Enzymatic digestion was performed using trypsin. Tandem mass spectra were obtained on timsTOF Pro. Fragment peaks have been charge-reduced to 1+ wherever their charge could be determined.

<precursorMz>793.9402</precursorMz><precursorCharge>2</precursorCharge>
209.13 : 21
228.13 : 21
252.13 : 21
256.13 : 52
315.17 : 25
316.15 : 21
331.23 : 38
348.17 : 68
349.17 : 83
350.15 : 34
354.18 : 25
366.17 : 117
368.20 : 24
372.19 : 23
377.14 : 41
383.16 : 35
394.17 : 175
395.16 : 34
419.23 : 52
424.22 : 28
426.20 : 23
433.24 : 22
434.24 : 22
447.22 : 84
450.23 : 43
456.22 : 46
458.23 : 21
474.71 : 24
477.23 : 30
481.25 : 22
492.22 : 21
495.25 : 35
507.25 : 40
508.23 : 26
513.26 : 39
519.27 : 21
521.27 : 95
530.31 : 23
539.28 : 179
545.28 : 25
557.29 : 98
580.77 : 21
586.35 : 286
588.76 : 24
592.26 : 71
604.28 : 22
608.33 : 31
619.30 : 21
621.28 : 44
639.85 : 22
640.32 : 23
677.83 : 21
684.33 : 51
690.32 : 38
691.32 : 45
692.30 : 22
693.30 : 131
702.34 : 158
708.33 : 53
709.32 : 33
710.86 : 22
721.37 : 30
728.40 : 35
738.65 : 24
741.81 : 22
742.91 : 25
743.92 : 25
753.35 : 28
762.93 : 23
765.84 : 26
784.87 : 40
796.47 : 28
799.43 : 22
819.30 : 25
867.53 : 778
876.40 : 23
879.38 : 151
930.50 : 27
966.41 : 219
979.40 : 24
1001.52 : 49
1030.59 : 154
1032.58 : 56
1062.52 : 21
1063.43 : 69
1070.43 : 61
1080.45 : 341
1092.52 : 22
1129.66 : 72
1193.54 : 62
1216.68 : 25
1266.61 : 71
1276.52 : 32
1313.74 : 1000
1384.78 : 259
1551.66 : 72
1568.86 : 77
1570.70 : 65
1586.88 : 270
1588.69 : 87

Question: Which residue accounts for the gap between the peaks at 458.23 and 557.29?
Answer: The spacing of 99.06 matches valine (V), whose residue mass is 99.07.

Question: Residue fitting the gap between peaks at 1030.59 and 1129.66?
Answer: The gap equals 99.07 and corresponds to valine (V), which has a residue mass of 99.07.

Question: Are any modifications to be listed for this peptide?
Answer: None to report.

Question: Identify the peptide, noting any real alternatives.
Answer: TTAPSVYPLAPGTALK, 99%

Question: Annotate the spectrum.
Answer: 1313.74 -> y13+, 867.53 -> y9+, 586.35 -> y6+, 1586.88 -> prec+, 1384.78 -> y14+, 539.28 -> b6-H2O+, 702.34 -> b7-H2O+, 1030.59 -> y10+, 557.29 -> b6+, 447.22 -> internal-PSVY, 1129.66 -> y11+, 256.13 -> b3-H2O+, 1001.52 -> b10+, 331.23 -> y3+, 930.50 -> b9+, 1216.68 -> y12+, 458.23 -> b5+

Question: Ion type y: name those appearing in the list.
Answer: y3, y6, y9, y10, y11, y12, y13 and y14.

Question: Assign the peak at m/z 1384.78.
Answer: m/z 1384.78 is identified as y14+, representing the last 14 residues (APSVYPLAPGTALK), charge 1+.

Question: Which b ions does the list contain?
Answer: b5, b6, b9 and b10.